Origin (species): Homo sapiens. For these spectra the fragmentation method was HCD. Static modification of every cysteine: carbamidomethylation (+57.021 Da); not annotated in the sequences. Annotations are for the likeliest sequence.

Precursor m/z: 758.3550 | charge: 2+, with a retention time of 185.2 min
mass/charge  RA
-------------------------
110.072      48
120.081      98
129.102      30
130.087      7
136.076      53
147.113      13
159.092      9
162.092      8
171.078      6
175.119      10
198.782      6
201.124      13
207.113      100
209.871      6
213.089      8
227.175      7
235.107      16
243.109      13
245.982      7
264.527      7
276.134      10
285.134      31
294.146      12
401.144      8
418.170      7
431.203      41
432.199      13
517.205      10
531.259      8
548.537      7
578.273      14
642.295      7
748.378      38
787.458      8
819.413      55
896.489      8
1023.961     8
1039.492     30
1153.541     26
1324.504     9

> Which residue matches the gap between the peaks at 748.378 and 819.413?
It works out to 71.035, which fits alanine (A) (residue mass 71.037).

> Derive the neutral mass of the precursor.
Result 1514.695 Da; calc: (m/z − 1.00728) × 2.

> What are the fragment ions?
[(294.146, "y(2) +FQ"), (431.203, "y(3) +H"), (578.273, "y(4) +F"), (748.378, "y(6) +GI"), (819.413, "y(7) +A"), (1039.492, "y(9) +GY"), (1153.541, "y(10) +N"), (235.107, "b(2) +SF"), (276.134, "y(2)-18"), (517.205, "b(5)-17"), (207.113, "a(2)"), (243.109, "QN internal"), (285.134, "FH internal"), (432.199, "FHF internal"), (110.072, "imm H"), (120.081, "imm F"), (136.076, "imm Y")]

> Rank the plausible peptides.
SFQNGYAGIFHFQ - 0.99

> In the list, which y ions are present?
y2, y3, y4, y6, y7, y9 and y10.